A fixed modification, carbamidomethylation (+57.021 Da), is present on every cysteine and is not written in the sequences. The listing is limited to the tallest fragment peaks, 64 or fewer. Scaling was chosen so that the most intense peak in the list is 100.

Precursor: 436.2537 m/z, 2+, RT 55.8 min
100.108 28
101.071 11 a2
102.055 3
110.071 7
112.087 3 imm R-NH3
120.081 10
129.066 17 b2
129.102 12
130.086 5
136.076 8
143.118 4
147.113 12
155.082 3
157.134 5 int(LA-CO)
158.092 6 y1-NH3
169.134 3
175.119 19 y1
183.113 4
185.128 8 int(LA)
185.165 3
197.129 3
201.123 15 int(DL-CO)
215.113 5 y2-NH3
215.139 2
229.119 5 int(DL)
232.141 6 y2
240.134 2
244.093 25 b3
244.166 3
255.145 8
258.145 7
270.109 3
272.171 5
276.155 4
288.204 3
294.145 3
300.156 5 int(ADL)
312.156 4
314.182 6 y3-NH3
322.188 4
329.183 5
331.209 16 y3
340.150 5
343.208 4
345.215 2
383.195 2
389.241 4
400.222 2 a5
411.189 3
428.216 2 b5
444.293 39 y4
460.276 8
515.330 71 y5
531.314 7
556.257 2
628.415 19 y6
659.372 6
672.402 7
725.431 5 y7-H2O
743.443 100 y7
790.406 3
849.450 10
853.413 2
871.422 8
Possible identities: {"GADLAIVGR": 0.99}
Formula: C37H66N12O12; Share of listed intensity explained: 63%; Backbone bonds with an ion: 7 of 8; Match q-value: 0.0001

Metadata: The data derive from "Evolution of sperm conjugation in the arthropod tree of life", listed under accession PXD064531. Recorded for this sample: organism: Cuerna striata; material: spermatostyles (pooled from several males); extract: SDS-PAGE gel slice, in-gel tryptic digest; fraction: gel slice 3. The peptides result from digestion with trypsin. Data acquired on Orbitrap Fusion Lumos.